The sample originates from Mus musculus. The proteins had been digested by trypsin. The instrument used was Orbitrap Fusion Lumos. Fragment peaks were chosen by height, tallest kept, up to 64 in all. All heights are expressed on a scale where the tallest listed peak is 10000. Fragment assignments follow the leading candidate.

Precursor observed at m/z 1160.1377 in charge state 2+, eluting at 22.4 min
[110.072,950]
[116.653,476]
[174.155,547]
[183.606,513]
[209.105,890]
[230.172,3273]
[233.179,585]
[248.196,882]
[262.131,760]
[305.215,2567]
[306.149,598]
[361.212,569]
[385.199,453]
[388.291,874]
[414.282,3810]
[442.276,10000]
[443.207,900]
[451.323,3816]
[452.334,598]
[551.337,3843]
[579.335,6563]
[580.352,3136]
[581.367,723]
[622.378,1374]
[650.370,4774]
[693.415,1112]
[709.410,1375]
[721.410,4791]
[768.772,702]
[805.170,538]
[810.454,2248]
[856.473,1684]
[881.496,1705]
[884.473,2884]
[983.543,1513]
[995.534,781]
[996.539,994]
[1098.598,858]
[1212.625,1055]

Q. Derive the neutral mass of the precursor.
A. Using (m/z − 1.00728) × 2, the mass is 2318.261 Da.

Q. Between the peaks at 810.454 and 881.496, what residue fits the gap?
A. The interval measures 71.042 and matches alanine (A), residue mass 71.037.

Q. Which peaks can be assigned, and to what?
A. 451.323 is y1 +K[TMTpro] | 709.410 is y3 +EE | 810.454 is y4 +T | 881.496 is y5 +A | 995.534 is y6 +N | 442.276 is b1 +[TMTpro]-H | 579.335 is b2 +H | 650.370 is b3 +A | 721.410 is b4 +A | 884.473 is b5 +Y | 983.543 is b6 +V | 414.282 is a1 | 551.337 is a2 | 622.378 is a3 | 693.415 is a4 | 856.473 is a5 | 209.105 is int. HA | 306.149 is int. AAY | 443.207 is int. HAAY | 110.072 is imm H | 305.215 is intact tag

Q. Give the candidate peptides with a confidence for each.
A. [TMTpro]-HHAAYVNNLNATEEK[TMTpro]
How sure: probable
Could also be: none in contention

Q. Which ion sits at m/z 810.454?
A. m/z 810.454 represents y4, namely the last 4 residues (TEEK), charge 1+.

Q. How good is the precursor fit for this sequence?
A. m/z calculated: 1160.1205. Resulting error: +14.8 ppm.